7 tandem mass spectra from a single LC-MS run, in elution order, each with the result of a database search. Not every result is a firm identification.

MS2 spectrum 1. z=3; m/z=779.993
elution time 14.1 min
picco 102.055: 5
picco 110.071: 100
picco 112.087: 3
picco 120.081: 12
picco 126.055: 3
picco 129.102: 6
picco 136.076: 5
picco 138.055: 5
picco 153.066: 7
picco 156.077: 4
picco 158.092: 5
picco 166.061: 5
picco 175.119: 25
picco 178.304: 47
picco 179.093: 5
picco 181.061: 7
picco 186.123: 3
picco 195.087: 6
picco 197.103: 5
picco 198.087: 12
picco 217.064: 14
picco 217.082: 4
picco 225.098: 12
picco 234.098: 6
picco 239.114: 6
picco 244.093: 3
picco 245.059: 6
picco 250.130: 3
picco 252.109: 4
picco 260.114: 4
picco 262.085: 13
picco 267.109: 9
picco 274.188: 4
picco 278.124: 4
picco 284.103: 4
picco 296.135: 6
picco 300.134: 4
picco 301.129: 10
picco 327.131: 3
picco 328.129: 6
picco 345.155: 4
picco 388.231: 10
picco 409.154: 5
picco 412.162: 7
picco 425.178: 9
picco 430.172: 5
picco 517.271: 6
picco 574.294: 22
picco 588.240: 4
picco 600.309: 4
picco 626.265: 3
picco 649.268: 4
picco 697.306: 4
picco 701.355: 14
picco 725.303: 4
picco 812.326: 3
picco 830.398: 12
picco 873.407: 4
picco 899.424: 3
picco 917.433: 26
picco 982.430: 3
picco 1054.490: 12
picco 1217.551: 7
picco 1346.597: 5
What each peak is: 175.12 is y1 +R, 274.19 is y2 +V, 388.23 is y3 +N, 517.27 is y4 +E, 262.09 is b2 +M[+15.9949]N, 409.15 is b3 +F, 158.09 is y1-NH3, 600.31 is y5-CH4SO, 701.36 is y6-CH4SO, 830.40 is y7-CH4SO, 917.43 is y8-CH4SO, 1054.49 is y9-CH4SO, 1217.55 is y10-CH4SO, 1346.60 is y11-CH4SO, 198.09 is b2-CH4SO, 245.06 is b2-NH3, 345.16 is b3-CH4SO, 626.27 is b6-CH4SO, 278.12 is int(HGT-H2O), 296.14 is int(HGT), 412.16 is int(HEY-H2O), 425.18 is int(GTHE), 430.17 is int(HEY), 102.06 is E immonium, 110.07 is H immonium, 112.09 is R-NH3 immonium, 120.08 is F immonium, 136.08 is Y immonium
Peptide candidates:
  M[+15.9949]NFSHGTHEYHSETM[+15.9949]ENVR, probability 0.90
Mods: oxidation on M1 and oxidation on M15 | Calculated mass: 2336.9539 Da | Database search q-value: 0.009 | Source protein: Pyruvate kinase (O3P69_019659, A0AAW0SXD5) | Stretches of unproven order: M1-N2, S4-M15

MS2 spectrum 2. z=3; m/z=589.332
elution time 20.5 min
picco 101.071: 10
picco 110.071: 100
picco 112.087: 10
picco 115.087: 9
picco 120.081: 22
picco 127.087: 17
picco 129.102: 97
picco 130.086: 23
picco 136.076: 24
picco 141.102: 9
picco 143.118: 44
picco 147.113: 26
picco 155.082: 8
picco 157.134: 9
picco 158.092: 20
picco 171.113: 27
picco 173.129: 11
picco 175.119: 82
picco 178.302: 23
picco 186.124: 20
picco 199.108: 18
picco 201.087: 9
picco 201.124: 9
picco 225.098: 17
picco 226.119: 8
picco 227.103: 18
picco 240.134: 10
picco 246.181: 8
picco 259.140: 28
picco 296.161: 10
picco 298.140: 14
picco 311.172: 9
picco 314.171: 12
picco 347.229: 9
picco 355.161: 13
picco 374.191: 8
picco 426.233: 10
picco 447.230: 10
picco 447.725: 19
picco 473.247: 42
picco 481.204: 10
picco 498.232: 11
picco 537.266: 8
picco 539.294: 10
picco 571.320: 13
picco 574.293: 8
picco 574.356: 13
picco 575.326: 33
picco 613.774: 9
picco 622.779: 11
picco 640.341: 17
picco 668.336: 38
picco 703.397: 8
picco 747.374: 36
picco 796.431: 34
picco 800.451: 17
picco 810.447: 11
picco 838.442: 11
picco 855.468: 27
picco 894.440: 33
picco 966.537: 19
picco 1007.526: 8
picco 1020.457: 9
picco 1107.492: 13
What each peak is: 147.11 is y1 +K, 246.18 is y2 +V, 347.23 is y3 +T, 574.36 is y6 +AGV, 703.40 is y7 +E, 800.45 is y8 +P, 171.11 is b2 +AV, 539.29 is b5 +PRD, 668.34 is b6 +E, 838.44 is b8 +IG, 966.54 is b9 +K, 810.45 is b16 2+, 129.10 is y1-H2O, 130.09 is y1-NH3, 143.12 is a2, 640.34 is a6, 298.14 is int(PEA), 355.16 is int(PEAG), 426.23 is int(KPEA), 498.23 is int(PRDE), 112.09 is R-NH3 immonium
Peptide candidates:
  AVPRDEIGKPEAGVTVK, probability 0.99
Mods: none | Calculated mass: 1764.9734 Da | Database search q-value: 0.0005 | Source protein: RRM domain-containing protein (O3P69_019644, A0AAW0SY18) | Stretches of unproven order: A1-V2, P3-D5, I7-G8, A12-V14

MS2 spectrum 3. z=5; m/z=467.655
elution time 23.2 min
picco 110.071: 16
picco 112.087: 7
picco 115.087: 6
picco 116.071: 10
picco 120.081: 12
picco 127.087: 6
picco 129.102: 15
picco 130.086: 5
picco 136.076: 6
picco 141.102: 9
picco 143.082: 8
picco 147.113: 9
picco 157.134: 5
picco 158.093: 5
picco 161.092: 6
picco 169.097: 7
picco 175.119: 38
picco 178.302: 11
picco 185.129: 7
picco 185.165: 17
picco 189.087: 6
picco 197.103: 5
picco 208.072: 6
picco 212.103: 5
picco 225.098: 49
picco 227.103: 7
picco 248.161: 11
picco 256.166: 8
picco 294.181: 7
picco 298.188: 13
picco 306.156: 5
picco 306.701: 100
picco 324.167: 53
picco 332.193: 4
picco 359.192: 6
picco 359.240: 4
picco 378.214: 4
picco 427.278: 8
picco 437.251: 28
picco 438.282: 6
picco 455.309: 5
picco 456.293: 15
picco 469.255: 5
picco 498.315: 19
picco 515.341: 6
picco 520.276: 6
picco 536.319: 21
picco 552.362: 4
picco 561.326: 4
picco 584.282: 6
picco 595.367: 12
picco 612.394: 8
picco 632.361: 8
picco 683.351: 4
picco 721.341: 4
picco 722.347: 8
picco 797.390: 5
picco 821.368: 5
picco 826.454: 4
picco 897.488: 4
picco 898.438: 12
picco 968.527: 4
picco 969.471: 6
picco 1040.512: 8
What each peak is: 175.12 is y1 +R, 515.34 is y4 +ALR, 612.39 is y5 +P, 306.70 is y5 2+, 826.45 is y15 2+, 225.10 is b2 +SH, 324.17 is b3 +V, 437.25 is b4 +I, 536.32 is b5 +V, 683.35 is b6 +M[+15.9949], 1040.51 is b10, 158.09 is y1-NH3, 427.28 is y3-NH3, 498.32 is y4-NH3, 595.37 is y5-NH3, 298.19 is y5-NH3 2+, 306.16 is b3-H2O, 197.10 is a2, 115.09 is int(AA-CO), 141.10 is int(PA-CO), 143.08 is int(AA), 157.13 is int(AL-CO), 169.10 is int(PA), 185.13 is int(AL), 212.10 is int(PN), 438.28 is int(PALR), 469.26 is int(TNRP), 110.07 is H immonium, 112.09 is R-NH3 immonium
Peptide candidates:
  SHVIVM[+15.9949]AATNRPNSIDPALRR, probability 0.90
Mods: oxidation on M6 | Calculated mass: 2333.2386 Da | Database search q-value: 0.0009 | Source protein: vesicle-fusing ATPase (O3P69_012984, A0AAW0TRK6) | Stretches of unproven order: S1-H2, A7-N10, R11-D16, A18-R20

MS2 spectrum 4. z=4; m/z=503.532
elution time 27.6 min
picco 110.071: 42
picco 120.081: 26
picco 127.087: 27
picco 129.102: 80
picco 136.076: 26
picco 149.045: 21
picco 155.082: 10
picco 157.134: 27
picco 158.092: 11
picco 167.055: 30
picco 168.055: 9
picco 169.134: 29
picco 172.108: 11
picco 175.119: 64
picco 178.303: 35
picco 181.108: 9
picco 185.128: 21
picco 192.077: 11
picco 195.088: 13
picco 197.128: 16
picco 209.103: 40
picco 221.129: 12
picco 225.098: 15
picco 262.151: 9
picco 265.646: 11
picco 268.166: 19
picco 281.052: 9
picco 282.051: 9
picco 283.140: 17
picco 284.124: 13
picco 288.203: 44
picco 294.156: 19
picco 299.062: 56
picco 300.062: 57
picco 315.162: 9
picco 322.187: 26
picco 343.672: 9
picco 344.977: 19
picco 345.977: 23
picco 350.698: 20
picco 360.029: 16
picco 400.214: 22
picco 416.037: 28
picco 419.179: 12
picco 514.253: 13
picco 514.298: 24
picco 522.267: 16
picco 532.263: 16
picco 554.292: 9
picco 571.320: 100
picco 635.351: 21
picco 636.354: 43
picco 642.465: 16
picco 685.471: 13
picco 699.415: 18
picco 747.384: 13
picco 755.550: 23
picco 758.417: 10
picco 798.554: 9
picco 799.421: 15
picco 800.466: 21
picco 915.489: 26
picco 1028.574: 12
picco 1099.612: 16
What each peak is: 175.12 is y1 +R, 288.20 is y2 +I, 514.30 is y4 +PE, 571.32 is y5 +G, 699.42 is y6 +K, 800.47 is y7 +T, 915.49 is y8 +D, 1028.57 is y9 +L, 1099.61 is y10 +A, 532.26 is b5, 315.16 is b6 2+ +P, 799.42 is b8 +VA, 400.21 is b8 2+, 158.09 is y1-NH3, 554.29 is y5-NH3, 514.25 is b5-H2O, 268.17 is int(PVA), 284.12 is int(GPE), 419.18 is int(GHSH), 110.07 is H immonium
Peptide candidates:
  IGHSHPVAIALDTKGPEIR, probability 0.99
Mods: none | Calculated mass: 2010.1011 Da | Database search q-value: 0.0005 | Source protein: Pyruvate kinase (O3P69_019659, A0AAW0SXD5) | Stretches of unproven order: I1-H5, V7-A8, P16-E17

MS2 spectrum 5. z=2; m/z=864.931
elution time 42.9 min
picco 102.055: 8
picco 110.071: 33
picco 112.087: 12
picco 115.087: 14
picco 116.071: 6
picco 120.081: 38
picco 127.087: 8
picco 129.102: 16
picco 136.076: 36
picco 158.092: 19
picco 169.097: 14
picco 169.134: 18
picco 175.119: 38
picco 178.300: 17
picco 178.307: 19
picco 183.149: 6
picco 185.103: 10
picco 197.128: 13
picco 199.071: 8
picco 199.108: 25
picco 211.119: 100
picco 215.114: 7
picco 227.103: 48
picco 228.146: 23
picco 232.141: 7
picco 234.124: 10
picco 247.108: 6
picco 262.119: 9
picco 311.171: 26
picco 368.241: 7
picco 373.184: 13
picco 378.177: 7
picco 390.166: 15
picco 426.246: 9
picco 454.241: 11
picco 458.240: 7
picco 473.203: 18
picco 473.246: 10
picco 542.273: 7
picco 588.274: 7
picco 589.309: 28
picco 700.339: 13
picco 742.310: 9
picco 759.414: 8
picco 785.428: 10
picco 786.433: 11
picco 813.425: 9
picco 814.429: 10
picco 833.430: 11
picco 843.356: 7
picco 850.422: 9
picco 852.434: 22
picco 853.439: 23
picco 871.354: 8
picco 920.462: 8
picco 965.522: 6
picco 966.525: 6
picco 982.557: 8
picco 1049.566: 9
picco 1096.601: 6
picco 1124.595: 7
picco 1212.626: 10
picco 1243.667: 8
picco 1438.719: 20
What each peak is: 175.12 is y1 +R, 232.14 is y2 +G, 542.27 is y4 +FY, 852.43 is y7 +PVN, 965.52 is y8 +I, 228.15 is b2 +AR, 454.24 is b4 +PE, 158.09 is y1-NH3, 215.11 is y2-NH3, 378.18 is y3-NH3, 211.12 is b2-NH3, 700.34 is b6-CH4SO, 813.43 is b7-CH4SO, 426.25 is a4, 311.17 is int(PVN), 390.17 is int(PEY), 458.24 is int(PVNF), 102.06 is E immonium, 112.09 is R-NH3 immonium, 120.08 is F immonium, 136.08 is Y immonium, 853.44 is y7 13C, 966.53 is y8 13C
Peptide candidates:
  ARPEYM[+15.9949]IPVNFYGR, probability 0.99
Mods: oxidation on M6 | Calculated mass: 1727.8454 Da | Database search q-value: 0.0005 | Source protein: Alpha-1,4 glucan phosphorylase (O3P69_009645, A0AAW0SUC6) | Stretches of unproven order: A1-R2, P3-E4, Y5-M6, P8-N10, F11-Y12

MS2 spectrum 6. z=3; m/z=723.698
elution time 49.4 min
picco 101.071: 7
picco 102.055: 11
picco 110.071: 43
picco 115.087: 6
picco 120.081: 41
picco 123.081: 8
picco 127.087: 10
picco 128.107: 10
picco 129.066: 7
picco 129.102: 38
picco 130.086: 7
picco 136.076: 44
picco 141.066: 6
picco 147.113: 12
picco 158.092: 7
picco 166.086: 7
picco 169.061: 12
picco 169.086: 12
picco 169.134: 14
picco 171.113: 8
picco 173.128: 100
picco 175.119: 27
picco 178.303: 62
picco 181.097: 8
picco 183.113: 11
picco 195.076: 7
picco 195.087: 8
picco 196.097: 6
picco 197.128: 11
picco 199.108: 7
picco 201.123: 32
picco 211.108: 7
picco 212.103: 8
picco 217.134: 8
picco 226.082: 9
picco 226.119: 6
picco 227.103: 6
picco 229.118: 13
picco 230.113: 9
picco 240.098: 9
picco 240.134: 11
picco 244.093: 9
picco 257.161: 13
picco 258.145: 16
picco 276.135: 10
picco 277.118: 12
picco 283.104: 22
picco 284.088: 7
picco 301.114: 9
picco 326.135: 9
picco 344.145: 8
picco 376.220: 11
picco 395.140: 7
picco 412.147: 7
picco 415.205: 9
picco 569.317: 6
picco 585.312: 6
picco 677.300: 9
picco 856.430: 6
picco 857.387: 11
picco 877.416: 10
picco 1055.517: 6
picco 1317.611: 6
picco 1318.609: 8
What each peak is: 147.11 is y1 +K, 376.22 is y3 +TQ, 201.12 is b2 +SI, 877.42 is b8, 129.10 is y1-H2O, 130.09 is y1-NH3, 257.16 is y2-H2O, 258.15 is y2-NH3, 183.11 is b2-H2O, 173.13 is a2, 326.14 is int(EVD-H2O), 344.15 is int(EVD), 415.21 is int(SRGN), 101.07 is Q immonium, 102.06 is E immonium, 120.08 is F immonium, 136.08 is Y immonium
Peptide candidates:
  SIFDSRGNPTVEVDLYTQK, probability 0.60

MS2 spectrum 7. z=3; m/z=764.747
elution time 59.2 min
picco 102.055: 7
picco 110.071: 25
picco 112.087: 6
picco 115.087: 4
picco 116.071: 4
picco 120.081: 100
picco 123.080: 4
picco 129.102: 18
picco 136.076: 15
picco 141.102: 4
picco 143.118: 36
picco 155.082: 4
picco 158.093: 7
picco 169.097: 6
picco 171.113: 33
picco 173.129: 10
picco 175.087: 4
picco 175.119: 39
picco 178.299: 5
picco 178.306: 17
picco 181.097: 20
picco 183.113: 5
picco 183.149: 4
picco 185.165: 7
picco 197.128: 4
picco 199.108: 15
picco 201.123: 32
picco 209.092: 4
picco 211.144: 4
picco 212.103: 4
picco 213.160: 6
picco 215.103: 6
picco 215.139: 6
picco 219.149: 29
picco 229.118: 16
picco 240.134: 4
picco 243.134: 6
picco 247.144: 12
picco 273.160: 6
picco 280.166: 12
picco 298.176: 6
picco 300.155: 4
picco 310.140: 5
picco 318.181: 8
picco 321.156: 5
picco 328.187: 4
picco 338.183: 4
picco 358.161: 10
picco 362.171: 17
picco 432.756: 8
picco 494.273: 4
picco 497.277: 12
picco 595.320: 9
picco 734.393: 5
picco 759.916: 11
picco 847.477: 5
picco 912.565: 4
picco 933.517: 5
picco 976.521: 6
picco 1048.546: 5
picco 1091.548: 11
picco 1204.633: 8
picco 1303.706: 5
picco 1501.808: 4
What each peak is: 175.12 is y1 +R, 338.18 is y2 +Y, 494.27 is y4 +GV, 595.32 is y5 +T, 432.76 is y7 2+ +IR, 497.28 is y8 2+ +E, 759.92 is y13 2+, 171.11 is b2 +AV, 318.18 is b3 +F, 158.09 is y1-NH3, 321.16 is y2-NH3, 734.39 is y6-NH3, 847.48 is y7-NH3, 976.52 is y8-NH3, 1091.55 is y9-NH3, 1204.63 is y10-NH3, 1303.71 is y11-NH3, 1501.81 is y13-NH3, 143.12 is a2, 173.13 is int(TV-CO), 181.10 is int(PT-H2O), 183.11 is int(TV-H2O), 185.17 is int(VI-CO), 199.11 is int(PT), 201.12 is int(TV), 213.16 is int(VI), 215.10 is int(VD), 215.14 is int(LE-CO), 219.15 is int(VF-CO), 229.12 is int(DL), 243.13 is int(LE), 247.14 is int(VF), 280.17 is int(PTV-H2O), 298.18 is int(PTV), 328.19 is int(VDL), 358.16 is int(DLE), 362.17 is int(FVD), 102.06 is E immonium, 112.09 is R-NH3 immonium, 120.08 is F immonium, 136.08 is Y immonium
Peptide candidates:
  AVFVDLEPTVIDEIRTGVYR, probability 0.90
Mods: none | Calculated mass: 2291.2161 Da | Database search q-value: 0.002 | Stretches of unproven order: A1-V2, V4-E7, P8-D12, I14-R15, G17-V18

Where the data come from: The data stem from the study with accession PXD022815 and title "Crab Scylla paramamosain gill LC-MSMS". The analysed material came from Scylla paramamosain. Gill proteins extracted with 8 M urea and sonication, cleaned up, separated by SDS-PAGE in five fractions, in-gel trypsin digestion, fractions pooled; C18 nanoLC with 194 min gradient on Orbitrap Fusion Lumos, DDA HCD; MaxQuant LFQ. The digestion used trypsin. Acquired on Orbitrap Fusion Lumos with HCD.